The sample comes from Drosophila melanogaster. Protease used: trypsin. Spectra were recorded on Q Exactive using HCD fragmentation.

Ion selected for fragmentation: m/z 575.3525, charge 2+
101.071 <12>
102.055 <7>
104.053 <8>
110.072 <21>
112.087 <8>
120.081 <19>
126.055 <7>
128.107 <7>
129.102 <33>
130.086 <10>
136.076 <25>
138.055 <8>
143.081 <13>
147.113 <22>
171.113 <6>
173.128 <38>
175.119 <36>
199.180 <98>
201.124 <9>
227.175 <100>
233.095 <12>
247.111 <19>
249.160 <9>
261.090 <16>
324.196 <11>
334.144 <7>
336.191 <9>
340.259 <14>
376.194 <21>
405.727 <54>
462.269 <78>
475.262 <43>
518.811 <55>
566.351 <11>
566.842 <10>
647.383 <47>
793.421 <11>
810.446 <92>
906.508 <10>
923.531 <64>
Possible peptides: {"ILLRDHRAR": "75%"}
Observed mass: 1148.690 Da
Marked peaks: 110.07 = imm(H); 112.09 = imm(R-NH3); 175.12 = y1; 199.18 = a2; 227.18 = b2; 340.26 = b3; 405.73 = y6 2+; 462.27 = y7 2+; 518.81 = y8 2+; 566.35 = prec-H2O 2+; 566.84 = prec-NH3 2+; 793.42 = y6-NH3; 810.45 = y6; 906.51 = y7-NH3; 923.53 = y7